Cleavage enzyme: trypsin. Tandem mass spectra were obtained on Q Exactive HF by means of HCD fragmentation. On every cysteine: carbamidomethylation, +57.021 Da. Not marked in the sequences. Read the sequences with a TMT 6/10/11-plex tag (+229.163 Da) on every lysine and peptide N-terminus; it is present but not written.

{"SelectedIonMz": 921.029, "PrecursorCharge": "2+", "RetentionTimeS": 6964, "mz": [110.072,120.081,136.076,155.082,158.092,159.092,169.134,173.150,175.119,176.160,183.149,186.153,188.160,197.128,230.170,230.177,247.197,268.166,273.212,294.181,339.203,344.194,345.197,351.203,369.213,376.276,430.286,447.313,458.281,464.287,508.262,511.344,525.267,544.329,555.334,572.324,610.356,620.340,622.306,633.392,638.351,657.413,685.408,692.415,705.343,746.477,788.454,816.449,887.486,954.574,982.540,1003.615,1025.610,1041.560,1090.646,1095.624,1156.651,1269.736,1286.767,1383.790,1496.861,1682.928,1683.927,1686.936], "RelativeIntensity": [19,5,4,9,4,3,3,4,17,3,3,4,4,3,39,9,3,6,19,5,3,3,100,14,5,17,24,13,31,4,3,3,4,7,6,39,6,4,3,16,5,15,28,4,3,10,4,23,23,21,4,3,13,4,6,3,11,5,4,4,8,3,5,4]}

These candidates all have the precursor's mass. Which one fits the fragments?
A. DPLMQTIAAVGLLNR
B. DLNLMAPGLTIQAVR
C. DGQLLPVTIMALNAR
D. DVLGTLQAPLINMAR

Answer: B (DLNLMAPGLTIQAVR). b and y ions matched in the spectrum: 4 for A, 13 for B, 5 for C and 3 for D.

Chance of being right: 99%
Peak identities: 155.082 = PG internal, 158.092 = y1-NH3, 175.119 = y1, 230.170 = intact tag, 268.166 = PGL internal, 339.203 = APGL internal, 345.197 = b1, 369.213 = PGLT internal, 430.286 = a2, 458.281 = b2, 544.329 = a3, 572.324 = b3, 610.356 = PGLTIQ internal, 657.413 = a4, 685.408 = b4, 788.454 = a5, 816.449 = b5, 887.486 = b6, 954.574 = y9, 1025.610 = y10, 1041.560 = b8, 1156.651 = y11, 1269.736 = y12, 1383.790 = y13
Likely also present: DLPPVSGSIIWAK (2+, m/z 921.05): 376.276 = y1, 447.313 = y2, 555.334 = b3, 633.392 = y3, 746.477 = y4, 982.540 = b8, 1003.615 = y7, 1090.646 = y8, 1095.624 = b9, 1286.767 = y10